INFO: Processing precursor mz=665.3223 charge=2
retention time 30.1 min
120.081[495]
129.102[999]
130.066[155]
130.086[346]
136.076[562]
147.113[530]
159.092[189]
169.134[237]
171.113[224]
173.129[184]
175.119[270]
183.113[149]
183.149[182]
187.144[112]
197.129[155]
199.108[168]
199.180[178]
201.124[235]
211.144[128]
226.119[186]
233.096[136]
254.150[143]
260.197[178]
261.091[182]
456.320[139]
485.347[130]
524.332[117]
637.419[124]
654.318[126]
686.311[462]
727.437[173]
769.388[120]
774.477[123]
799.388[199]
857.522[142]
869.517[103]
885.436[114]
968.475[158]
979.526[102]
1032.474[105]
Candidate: TPVM[Oxidation]FDAYEIK
Probability: 99%
Mods: oxidation on M4; Chemical formula: C61H92N12O19S; Calculated monoisotopic mass: 1328.6322 Da; Precursor mass error: -1.6 ppm; Explained intensity: 44%; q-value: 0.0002; Residues the ladder does not order: T1-P2, F5-E9
Fragment ions:
  129.10 y1-H2O
  136.08 immonium Y
  147.11 y1
  120.08 immonium F
  130.09 y1-NH3
  171.11 a2
  260.20 y2
  199.11 b2
  968.48 y8-CH4SO
  885.44 y7
  1032.47 y8

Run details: Taxon: Gallus gallus. The study asks how gut bacteria of laying hens use myo-inositol, using anaerobic enrichment cultures from ileal and caecal digesta of three hens grown in minimal medium without myo-inositol, with unlabelled myo-inositol or with 13C-labelled myo-inositol. Cultures were sampled over a 36 h time course for metaproteomics with protein stable-isotope probing and 13C-NMR metabolomics. Sample conditions: material: enrichment culture cell pellet from caecal digesta; treatment: 13C-labelled myo-inositol, 1 mM; dose: 1 mM; time: 8 hour incubation; medium: anaerobic minimal medium, 39 °C. The enzyme used for digestion was trypsin. MS2 spectra: HCD, acquired on Q Exactive HF.